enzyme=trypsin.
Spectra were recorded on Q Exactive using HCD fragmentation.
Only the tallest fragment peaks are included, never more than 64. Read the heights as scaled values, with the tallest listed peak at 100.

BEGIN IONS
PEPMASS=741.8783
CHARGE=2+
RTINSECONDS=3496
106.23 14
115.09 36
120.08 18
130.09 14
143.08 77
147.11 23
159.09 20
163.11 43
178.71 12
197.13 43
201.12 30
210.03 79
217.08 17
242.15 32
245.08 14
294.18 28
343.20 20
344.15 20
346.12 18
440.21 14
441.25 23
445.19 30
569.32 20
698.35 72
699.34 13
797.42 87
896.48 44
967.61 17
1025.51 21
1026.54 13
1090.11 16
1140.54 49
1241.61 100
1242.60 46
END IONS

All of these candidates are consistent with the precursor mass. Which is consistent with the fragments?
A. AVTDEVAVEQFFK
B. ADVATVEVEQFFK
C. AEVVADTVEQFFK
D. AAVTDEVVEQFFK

Choose D, AAVTDEVVEQFFK. In terms of matched b and y ions, the counts are 6 for A, 7 for B, 6 for C and 13 for D.

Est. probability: 99%
Fragment ions: {"147.11": "y1", "294.18": "y2", "441.25": "y3", "569.32": "y4", "698.35": "y5", "797.42": "y6", "896.48": "y7", "1025.51": "y8", "1140.54": "y9", "1241.61": "y10", "143.08": "b2", "242.15": "b3", "343.20": "b4", "130.09": "y1-NH3", "440.21": "b5-H2O", "115.09": "a2", "201.12": "internal VT", "217.08": "internal TD", "245.08": "internal DE", "344.15": "internal DEV", "346.12": "internal TDE", "445.19": "internal VTDE", "120.08": "immonium F"}